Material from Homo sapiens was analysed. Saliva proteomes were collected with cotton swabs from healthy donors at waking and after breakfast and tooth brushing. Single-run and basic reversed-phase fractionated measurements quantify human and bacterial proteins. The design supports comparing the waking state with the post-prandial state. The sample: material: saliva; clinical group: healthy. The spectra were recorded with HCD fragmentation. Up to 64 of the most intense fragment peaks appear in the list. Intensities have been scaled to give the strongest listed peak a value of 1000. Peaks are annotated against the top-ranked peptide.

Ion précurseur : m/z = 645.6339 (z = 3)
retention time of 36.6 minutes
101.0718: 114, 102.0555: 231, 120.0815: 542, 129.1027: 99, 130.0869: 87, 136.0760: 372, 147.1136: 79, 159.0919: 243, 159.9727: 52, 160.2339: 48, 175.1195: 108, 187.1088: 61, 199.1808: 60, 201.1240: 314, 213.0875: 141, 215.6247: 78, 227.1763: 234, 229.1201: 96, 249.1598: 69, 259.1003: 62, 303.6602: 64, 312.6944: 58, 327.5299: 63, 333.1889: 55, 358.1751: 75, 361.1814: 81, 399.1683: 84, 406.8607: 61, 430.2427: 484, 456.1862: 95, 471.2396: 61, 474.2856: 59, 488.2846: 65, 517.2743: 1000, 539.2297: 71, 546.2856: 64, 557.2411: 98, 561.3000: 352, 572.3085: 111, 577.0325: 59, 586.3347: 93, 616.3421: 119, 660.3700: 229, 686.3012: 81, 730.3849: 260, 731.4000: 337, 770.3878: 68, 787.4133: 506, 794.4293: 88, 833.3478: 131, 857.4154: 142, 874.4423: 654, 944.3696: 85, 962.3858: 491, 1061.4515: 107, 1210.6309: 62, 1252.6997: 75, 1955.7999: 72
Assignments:
m/z 175.1195: y1+
m/z 333.1889: y3+
m/z 430.2427: y4+
m/z 215.6247: y4++
m/z 517.2743: y5+
m/z 616.3421: y6+
m/z 730.3849: y7+
m/z 787.4133: y8+
m/z 874.4423: y9+
m/z 213.0875: b2+
m/z 399.1683: b3+
m/z 456.1862: b4+
m/z 557.2411: b5+
m/z 833.3478: b7+
m/z 962.3858: b8+
m/z 1061.4515: b9+
m/z 770.3878: y8-NH3+
m/z 857.4154: y9-NH3+
m/z 539.2297: b5-H2O+
m/z 686.3012: b6-H2O+
m/z 187.1088: int. VS
m/z 201.1240: int. EV-CO
m/z 229.1201: int. EV
m/z 358.1751: int. VSGN
m/z 102.0555: imm. E
m/z 120.0815: imm. F
m/z 159.0919: imm. W
ID: PDWGTFEEVSGNVSPGTR
How sure: confident
Not ruled out: nothing close
Modifications: none; Theoretical neutral mass: 1933.8806 Da; Error: -0.4 ppm; Cleavages seen: 14 of 17; From protein: Fibrinogen alpha chain (FGA, P02671); Location: 408-425; Species: Homo sapiens; Measured neutral mass: 1933.880 Da